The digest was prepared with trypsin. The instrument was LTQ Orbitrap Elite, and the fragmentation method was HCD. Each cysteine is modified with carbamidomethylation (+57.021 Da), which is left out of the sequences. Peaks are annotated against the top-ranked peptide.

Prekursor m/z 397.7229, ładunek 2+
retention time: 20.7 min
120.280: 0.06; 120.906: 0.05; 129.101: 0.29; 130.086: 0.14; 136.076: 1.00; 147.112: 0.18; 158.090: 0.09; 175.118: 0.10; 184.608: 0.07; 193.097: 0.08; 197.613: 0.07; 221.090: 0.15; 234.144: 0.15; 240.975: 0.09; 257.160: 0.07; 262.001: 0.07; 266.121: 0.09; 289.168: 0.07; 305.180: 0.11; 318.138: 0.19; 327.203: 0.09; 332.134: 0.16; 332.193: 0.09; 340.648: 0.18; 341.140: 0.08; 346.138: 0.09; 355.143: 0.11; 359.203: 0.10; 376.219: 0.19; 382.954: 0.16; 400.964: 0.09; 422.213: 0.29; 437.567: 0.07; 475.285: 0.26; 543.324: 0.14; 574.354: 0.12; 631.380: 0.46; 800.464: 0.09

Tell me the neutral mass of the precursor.
Applying (m/z − 1.00728) × 2 yields 793.431 Da.

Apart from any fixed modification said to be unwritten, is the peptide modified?
None to report.

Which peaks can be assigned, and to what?
147.112 [y1 +K] | 234.144 [y2 +S] | 305.180 [y3 +A] | 376.219 [y4 +A] | 475.285 [y5 +V] | 574.354 [y6 +V] | 631.380 [y7 +G] | 221.090 [b2 +YG] | 129.101 [y1-18] | 130.086 [y1-17] | 193.097 [a2] | 327.203 [internal GVVA] | 136.076 [imm(Y)]

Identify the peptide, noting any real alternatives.
* YGVVAASK, probability 99%

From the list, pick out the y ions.
y1, y2, y3, y4, y5, y6 and y7.

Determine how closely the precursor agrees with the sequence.
We calculate m/z 397.7240, so the error is -2.7 ppm.